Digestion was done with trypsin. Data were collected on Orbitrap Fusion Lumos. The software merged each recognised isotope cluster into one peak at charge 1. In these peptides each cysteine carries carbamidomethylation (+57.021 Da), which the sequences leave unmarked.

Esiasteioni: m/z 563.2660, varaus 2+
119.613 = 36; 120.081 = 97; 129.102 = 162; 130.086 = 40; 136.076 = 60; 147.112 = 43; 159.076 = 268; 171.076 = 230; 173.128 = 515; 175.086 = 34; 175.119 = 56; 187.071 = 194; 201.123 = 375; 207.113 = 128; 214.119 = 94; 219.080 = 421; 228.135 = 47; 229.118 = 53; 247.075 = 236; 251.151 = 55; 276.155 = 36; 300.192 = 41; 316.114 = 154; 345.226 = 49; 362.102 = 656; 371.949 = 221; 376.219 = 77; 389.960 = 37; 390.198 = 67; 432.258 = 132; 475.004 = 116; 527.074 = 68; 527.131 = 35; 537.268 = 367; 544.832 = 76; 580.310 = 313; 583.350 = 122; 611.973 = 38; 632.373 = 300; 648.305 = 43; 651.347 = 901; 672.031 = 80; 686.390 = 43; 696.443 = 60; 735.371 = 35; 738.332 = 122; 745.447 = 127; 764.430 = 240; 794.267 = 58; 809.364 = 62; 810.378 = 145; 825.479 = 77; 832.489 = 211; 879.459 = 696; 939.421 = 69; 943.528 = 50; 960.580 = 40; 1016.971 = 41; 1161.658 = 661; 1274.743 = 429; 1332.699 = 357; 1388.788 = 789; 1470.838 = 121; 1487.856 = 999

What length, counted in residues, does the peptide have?
10 residues long.

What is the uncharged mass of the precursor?
It comes to 1124.517 Da, via (m/z − 1.00728) × 2.

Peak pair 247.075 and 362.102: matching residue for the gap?
The residue matching the gap of 115.027 is aspartate (D), residue mass 115.027.

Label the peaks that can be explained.
y(1) = 147.11, y(3) = 376.22, y(5) = 580.31, y(6) = 651.35, y(7) = 764.43, y(8) = 879.46, b(2) = 247.08, b(3) = 362.10, y(1)-H2O = 129.10, y(1)-NH3 = 130.09, a(2) = 219.08, imm F = 120.08

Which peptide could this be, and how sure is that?
DMDIAGFTQK - very strong